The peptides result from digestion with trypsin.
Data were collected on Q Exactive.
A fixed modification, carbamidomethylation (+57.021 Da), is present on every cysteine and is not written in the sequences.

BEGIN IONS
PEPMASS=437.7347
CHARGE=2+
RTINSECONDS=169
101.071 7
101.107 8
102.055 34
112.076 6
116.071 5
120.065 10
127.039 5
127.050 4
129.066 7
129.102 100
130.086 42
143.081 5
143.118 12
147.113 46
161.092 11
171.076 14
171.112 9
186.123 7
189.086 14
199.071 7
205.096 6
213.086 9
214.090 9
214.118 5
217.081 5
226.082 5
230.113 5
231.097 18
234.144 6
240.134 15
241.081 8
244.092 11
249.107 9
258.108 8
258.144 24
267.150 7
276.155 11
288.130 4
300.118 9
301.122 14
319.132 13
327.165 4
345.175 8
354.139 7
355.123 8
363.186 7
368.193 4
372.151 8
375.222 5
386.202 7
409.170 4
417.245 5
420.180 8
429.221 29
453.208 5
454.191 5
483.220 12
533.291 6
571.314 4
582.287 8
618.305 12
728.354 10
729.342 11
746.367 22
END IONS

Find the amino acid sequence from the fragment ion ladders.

Precursor at m/z 437.7347 and 2+, hence neutral mass 873.455 Da.

Take water plus a proton (19.018) as the start and read the y series from the C-terminus:
y1 147.113: +128.095 = K
y2 276.155: +129.042 = E
y3 375.222: +99.067 = V
y5 618.305: +243.083 = a mass that would fit D + Q, or E + N, or G + W
y6 746.367: +128.062 = Q
Mass difference, last y ion to MH+: 128.10 = K

b series, N-terminal residue first, counted from a proton (1.007):
b 386.202: +385.195 = unidentified residues
b 728.354: +342.152 = unidentified residues
The gap from the last b ion to the whole peptide (MH+, less water) is 128.10, which corresponds to K

Given the precursor mass, the b ion at 386.202 and the y ion at 618.305 break bonds that are 129.04 apart: E
Given the precursor mass, the b ion at 386.202 and the y ion at 375.222 break bonds that are 114.05 apart: N

Sequence matched: KQENVEK (theoretical mass 873.456 Da).

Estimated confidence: confident, 99%
What each peak is: y1 (147.11); y2 (276.16); y3 (375.22); y5 (618.31); y6 (746.37); b3 (386.20); b6 (728.35); y1-18 (129.10); y1-17 (130.09); y2-18 (258.14); y6-17 (729.34); b2-17 (240.13); b3-18 (368.19); b4-17 (483.22); b5-17 (582.29); a1 (101.11); precursor-17(2+) (429.22); int QEN-18 (354.14); int QEN (372.15); imm(Q) (101.07); imm(E) (102.06)